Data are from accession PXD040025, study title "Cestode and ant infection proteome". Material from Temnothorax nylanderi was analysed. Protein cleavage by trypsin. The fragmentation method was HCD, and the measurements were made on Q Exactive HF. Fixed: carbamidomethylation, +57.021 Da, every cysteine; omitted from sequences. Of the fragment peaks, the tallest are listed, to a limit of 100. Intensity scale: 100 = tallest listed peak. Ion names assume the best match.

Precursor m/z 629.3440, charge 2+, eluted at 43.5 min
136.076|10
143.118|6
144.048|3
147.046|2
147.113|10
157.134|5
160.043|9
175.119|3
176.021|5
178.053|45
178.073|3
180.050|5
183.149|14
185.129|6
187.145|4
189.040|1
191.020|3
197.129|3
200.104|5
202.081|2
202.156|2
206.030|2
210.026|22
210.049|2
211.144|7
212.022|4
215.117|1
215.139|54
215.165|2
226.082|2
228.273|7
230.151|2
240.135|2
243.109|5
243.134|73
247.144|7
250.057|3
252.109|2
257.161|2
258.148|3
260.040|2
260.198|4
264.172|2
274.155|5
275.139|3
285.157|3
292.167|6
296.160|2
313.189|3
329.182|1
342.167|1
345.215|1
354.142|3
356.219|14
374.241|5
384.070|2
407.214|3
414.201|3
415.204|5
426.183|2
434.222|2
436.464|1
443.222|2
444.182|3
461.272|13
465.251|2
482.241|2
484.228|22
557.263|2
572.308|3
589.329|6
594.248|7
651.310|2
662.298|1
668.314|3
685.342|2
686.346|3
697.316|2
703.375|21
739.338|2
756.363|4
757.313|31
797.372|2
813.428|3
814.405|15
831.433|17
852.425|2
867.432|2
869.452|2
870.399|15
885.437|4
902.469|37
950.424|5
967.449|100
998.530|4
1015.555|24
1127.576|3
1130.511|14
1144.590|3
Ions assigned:
147.113 → y1
260.198 → y2
374.241 → y3
461.272 → y4
589.329 → y5
703.375 → y6
831.433 → y7
902.469 → y8
1015.555 → y9
1144.590 → y10
243.134 → b2
356.219 → b3
572.308 → y5-17
686.346 → y6-17
813.428 → y7-18
814.405 → y7-17
407.214 → y7-18^2
885.437 → y8-17
443.222 → y8-17^2
998.530 → y9-17
1127.576 → y10-17
215.139 → a2
157.134 → int LA-28
185.129 → int LA
200.104 → int AQ
202.081 → int SN
243.109 → int QN
313.189 → int LAQ
444.182 → int NQSN
Potential peptides:
#1 LELAQNQSNIK (confidence 99%)
Chemical formula: C53H92N16O19
Calculated monoisotopic mass: 1256.6725 Da
Mass error: +0.8 ppm
Explained intensity: 43%
Looks chimeric with: KYPLYCQMR [z=2] - y1 175.119, b2 292.167, y3 434.222, y4 594.248, y5 757.313, y6 870.399, y7 967.449, y8 1130.511